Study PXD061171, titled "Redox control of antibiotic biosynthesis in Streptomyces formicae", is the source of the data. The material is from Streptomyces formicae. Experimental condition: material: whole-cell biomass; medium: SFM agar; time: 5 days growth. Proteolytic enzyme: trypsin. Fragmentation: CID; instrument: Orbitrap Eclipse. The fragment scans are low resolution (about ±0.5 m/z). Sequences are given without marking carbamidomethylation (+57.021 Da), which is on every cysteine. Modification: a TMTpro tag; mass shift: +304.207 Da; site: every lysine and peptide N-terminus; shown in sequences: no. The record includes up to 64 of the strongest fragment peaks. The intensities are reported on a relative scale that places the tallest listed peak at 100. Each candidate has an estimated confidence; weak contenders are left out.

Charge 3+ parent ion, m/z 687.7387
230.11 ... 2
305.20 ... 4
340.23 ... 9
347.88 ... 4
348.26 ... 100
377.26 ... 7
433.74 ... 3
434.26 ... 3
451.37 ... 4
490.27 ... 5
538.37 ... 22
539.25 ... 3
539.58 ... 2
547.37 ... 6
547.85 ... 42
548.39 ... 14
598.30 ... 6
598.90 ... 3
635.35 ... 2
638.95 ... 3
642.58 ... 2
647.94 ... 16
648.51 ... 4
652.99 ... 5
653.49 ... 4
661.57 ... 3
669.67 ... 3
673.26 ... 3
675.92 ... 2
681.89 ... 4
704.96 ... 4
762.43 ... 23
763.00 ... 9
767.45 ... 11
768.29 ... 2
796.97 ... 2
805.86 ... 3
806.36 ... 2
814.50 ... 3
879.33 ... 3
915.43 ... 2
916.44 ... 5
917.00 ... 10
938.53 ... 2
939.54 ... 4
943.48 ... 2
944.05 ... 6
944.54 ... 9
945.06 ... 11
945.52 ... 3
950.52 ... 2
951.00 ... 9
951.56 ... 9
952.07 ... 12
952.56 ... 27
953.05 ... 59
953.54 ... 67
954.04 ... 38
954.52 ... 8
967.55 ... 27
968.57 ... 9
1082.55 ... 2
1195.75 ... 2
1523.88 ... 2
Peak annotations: {"451.37": "y1", "538.37": "y2", "653.49": "y3", "767.45": "y4", "967.55": "y6", "1082.55": "y7", "814.50": "y9²⁺", "490.27": "b3²⁺", "547.85": "b4²⁺", "647.94": "b6²⁺", "704.96": "b7²⁺", "1523.88": "b8", "762.43": "b8²⁺", "635.35": "y3-H2O", "950.52": "y6-NH3", "638.95": "b6-H2O²⁺", "951.56": "a3", "681.89": "precursor-H2O³⁺", "539.25": "y2 13C", "768.29": "y4 13C", "968.57": "y6 13C"}
Peptide matches:
1) EKLDTVNDSK 95%
Elemental formula: C71[13C]21H156N16[15N]6O29 | Calculated mass: 2060.1935 Da | Matched intensity: 30% | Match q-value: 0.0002 | Protein match: Large secreted protein (KY5_7925, A0A291QN84) | Residues: 431-440 | Observed mass: 2060.194 Da | Order not fixed by the main ion series: K2-L3, T5-V6